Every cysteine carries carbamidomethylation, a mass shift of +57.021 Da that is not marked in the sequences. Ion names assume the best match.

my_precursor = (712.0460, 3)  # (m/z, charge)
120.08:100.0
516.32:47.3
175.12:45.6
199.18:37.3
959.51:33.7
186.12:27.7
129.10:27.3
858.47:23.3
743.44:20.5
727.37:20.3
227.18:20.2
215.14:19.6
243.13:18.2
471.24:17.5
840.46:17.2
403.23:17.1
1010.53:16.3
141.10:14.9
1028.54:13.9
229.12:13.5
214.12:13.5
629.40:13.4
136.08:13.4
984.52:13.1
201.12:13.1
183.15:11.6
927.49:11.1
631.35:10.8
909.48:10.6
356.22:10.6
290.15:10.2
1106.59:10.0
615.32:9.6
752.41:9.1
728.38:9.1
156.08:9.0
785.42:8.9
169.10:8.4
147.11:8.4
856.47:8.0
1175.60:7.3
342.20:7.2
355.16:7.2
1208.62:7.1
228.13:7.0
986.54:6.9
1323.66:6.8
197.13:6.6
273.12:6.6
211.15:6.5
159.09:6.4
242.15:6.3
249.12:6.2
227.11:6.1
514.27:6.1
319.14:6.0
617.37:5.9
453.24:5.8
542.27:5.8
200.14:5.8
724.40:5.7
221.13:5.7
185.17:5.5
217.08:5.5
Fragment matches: 175.12 (y1 +R), 290.15 (y2 +D), 403.23 (y3 +I), 516.32 (y4 +L), 629.40 (y5 +I), 743.44 (y6 +N), 858.47 (y7 +D), 959.51 (y8 +T), 1106.59 (y9 +F), 1010.53 (y17++), 214.12 (b2 +NV), 727.37 (b6), 840.46 (b7 +L), 927.49 (b8 +S), 1028.54 (b9 +T), 1175.60 (b10 +F), 273.12 (y2-NH3), 909.48 (b8-H2O), 186.12 (a2), 199.18 (internal IL-CO), 200.14 (internal NI-CO), 201.12 (internal LS), 215.14 (internal EL-CO), 217.08 (internal TD), 221.13 (internal TF-CO), 227.18 (internal IL), 228.13 (internal NI), 229.12 (internal ID), 243.13 (internal EL), 249.12 (internal TF), 342.20 (internal LID), 514.27 (internal IRDE), 120.08 (F immonium)
Peptide: NVIRDELSTFTDNILIDR
Reliability: 99%
Formula: C92H152N26O32 | Precursor error: +4.5 ppm | Matched intensity: 69% | Cleavages seen: 14 of 17 | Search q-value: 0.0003 | Precursor neutral mass: 2133.116 Da | Order taken from the database: I3-E6

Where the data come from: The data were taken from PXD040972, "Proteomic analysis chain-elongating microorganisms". Sample details: organism: Clostridium kluyveri-dominated enrichment culture; material: cell pellet; medium: mineral medium. The sample was digested using trypsin. Precursors were fragmented using HCD; instrument: Q Exactive.